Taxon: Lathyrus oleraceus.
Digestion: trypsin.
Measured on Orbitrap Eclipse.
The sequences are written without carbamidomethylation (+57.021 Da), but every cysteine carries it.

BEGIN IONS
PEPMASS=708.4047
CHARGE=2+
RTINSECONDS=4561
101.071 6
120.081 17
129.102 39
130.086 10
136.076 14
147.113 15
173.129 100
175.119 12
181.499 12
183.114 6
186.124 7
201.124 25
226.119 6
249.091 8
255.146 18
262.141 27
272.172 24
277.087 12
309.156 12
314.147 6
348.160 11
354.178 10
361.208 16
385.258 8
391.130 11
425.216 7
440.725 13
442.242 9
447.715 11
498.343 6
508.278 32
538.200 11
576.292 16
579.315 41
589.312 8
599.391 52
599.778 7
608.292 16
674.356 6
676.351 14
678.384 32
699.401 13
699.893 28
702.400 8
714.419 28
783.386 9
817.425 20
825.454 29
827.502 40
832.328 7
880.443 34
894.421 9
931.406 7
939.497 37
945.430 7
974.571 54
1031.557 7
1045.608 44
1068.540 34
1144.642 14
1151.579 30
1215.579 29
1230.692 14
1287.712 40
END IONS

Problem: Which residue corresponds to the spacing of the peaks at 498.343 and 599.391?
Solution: Spacing 101.048 -> threonine (T), residue mass 101.048.

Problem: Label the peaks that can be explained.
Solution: {"101.071": "imm Q", "120.081": "imm F", "175.119": "y1", "186.124": "b2", "226.119": "b3-NH3", "255.146": "y2-NH3", "272.172": "y2", "314.147": "GGQA internal", "354.178": "b4-NH3", "385.258": "y3", "425.216": "b5-NH3", "442.242": "b5", "498.343": "y4", "589.312": "b6", "599.391": "y5", "699.401": "precursor-H2O²⁺", "699.893": "precursor-NH3²⁺", "702.400": "b7", "714.419": "y6", "817.425": "b8", "827.502": "y7", "974.571": "y8", "1031.557": "b10", "1045.608": "y9", "1144.642": "b11", "1230.692": "y11", "1287.712": "y12"}

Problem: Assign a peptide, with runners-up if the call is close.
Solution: KGGQAFLDTLLPR
Chance of being right: 99%
Alternative assignments: none
Likely interfering peptide: TVM(+15.99)ENFVAFVDK (2+), giving y1 147.113, b2 201.124, y2 262.141, b3 348.160, y3 361.208, y4 508.278, y5 579.315, y6 678.384, y7 825.454, y8 939.497, y9 1068.540, y10 1215.579